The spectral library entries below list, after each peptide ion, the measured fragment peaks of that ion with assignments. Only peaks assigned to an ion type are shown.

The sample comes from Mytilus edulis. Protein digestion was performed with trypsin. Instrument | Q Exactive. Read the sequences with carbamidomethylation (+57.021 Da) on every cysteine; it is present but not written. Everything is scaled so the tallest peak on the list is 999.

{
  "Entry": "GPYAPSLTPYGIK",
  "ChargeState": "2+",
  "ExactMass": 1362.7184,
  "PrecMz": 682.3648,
  "masses": [127.086,129.102,130.086,136.075,147.112,155.081,185.091,233.127,261.122,290.149,300.132,317.217,318.143,361.185,389.180,399.223,431.226,488.278,577.332,678.378,791.467,878.501,957.544,975.548,1046.585,1209.649],
  "heights": [421,210,75,751,135,779,68,235,105,210,206,83,668,228,162,88,101,69,749,106,66,163,75,999,174,67],
  "assignment": ["a2","y1-H2O","y1-NH3","imm Y","y1","b2","PS internal","PY-CO internal","PY internal","a3","b3-H2O","y3","b3","a4","b4","PSLT internal","PYGI internal","y9 2+","y5","y6","y7","y8","y9-H2O","y9","y10","y11"]
}
P(correct): 99%

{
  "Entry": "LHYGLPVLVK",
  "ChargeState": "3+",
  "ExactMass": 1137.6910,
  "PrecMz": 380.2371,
  "masses": [84.081,86.097,110.071,129.102,130.086,136.075,147.112,169.133,185.164,197.128,213.159,223.155,228.169,246.180,251.149,278.195,310.211,358.149,359.264,409.277,414.213,443.239,458.332,471.233,555.383,556.321,584.316],
  "heights": [339,999,363,328,325,307,539,372,349,461,233,106,64,323,600,290,373,96,330,35,150,90,285,413,192,166,379],
  "assignment": ["imm K-NH3","imm L/I","imm H","y1-H2O","y1-NH3","imm Y","y1","PV-CO internal","VL-CO internal","PV internal","VL internal","a2","y2-H2O","y2","b2","y5 2+","LPV internal","HYG internal","y3","PVLV internal","b3","a4","y4","b4","y5","a5","b5"]
}
P(correct): 99%